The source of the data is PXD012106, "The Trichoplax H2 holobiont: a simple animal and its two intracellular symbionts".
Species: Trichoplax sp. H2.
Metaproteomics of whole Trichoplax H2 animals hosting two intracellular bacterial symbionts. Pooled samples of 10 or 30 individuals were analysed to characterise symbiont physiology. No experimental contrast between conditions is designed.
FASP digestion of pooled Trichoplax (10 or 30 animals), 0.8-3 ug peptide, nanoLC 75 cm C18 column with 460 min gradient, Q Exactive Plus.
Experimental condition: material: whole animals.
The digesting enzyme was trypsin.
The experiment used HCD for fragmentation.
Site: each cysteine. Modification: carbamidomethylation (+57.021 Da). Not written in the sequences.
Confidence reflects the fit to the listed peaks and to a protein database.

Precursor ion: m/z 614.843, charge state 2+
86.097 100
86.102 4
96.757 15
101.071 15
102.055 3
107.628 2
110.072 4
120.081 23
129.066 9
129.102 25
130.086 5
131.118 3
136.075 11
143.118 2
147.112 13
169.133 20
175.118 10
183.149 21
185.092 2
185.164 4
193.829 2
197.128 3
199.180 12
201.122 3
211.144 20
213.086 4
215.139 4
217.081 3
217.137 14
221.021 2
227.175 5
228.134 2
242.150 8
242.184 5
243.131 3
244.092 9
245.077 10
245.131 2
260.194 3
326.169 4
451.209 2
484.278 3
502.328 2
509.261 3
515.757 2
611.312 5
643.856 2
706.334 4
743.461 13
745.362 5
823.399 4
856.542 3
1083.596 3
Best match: GADEILQIEIK [almost certain]
Formula: C54H93N13O19 | Matched intensity: 45% | Backbone bonds with an ion: 7 of 10 | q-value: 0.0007 | Residues the ladder does not order: G1-A2, L6-Q7, I8-E9
Identified fragments:
86.097 100 Imm-L/I
86.102 4 none
96.757 15 none
101.071 15 a2
102.055 3 Imm-E
107.628 2 none
110.072 4 none
120.081 23 none
129.066 9 b2
129.102 25 y1-H2O
130.086 5 y1-NH3
131.118 3 none
136.075 11 none
143.118 2 none
147.112 13 y1
169.133 20 none
175.118 10 none
183.149 21 none
185.092 2 none
185.164 4 none
193.829 2 none
197.128 3 none
199.180 12 none
201.122 3 none
211.144 20 none
213.086 4 none
215.139 4 none
217.081 3 none
217.137 14 none
221.021 2 none
227.175 5 none
228.134 2 none
242.150 8 none
242.184 5 y2-H2O
243.131 3 none
244.092 9 b3
245.077 10 none
245.131 2 none
260.194 3 y2
326.169 4 none
451.209 2 none
484.278 3 internal EILQ
502.328 2 y4
509.261 3 none
515.757 2 none
611.312 5 none
643.856 2 none
706.334 4 none
743.461 13 y6
745.362 5 none
823.399 4 none
856.542 3 y7
1083.596 3 y9-NH3